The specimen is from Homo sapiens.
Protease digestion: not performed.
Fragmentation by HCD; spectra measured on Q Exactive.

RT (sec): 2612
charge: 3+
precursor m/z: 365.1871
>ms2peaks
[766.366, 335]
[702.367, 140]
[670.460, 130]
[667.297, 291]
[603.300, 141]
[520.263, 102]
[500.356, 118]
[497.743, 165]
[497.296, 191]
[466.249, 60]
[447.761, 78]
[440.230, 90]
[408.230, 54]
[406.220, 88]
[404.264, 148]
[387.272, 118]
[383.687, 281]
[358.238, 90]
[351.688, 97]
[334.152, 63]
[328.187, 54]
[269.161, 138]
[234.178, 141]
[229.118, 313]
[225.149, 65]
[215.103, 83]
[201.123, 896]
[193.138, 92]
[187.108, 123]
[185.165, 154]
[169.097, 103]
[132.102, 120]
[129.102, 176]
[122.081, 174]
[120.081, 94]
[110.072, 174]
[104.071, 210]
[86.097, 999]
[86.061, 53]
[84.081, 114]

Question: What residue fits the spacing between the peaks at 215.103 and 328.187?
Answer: For a gap of 113.084, the match is leucine or isoleucine (L/I), with residue mass 113.084.

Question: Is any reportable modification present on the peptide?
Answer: Yes, the peptide bears oxidation on M5.

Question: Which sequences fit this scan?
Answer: VDIVM(ox)NHHL
Reliability: 0.99
Other candidates: none found

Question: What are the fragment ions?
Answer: 86.097 (imm. L/I) | 110.072 (imm. H) | 132.102 (y1) | 187.108 (a2) | 201.123 (DI-28 internal) | 215.103 (b2) | 229.118 (DI internal) | 269.161 (y2) | 328.187 (b3) | 334.152 (y5^2+) | 351.688 (y6-64^2+) | 383.687 (y6^2+) | 406.220 (y3) | 408.230 (y7-64^2+) | 440.230 (y7^2+) | 497.743 (y8^2+) | 520.263 (y4) | 603.300 (y5-64) | 667.297 (y5) | 702.367 (y6-64) | 766.366 (y6)

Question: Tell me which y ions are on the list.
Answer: y1, y2, y3, y4, y5, y6, y7 and y8.

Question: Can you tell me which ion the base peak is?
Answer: m/z 86.097: imm. L/I, the immonium ion of leucine or isoleucine.

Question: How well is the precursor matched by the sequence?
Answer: Taking 365.1868 as the calculated m/z, the error equals +0.8 ppm.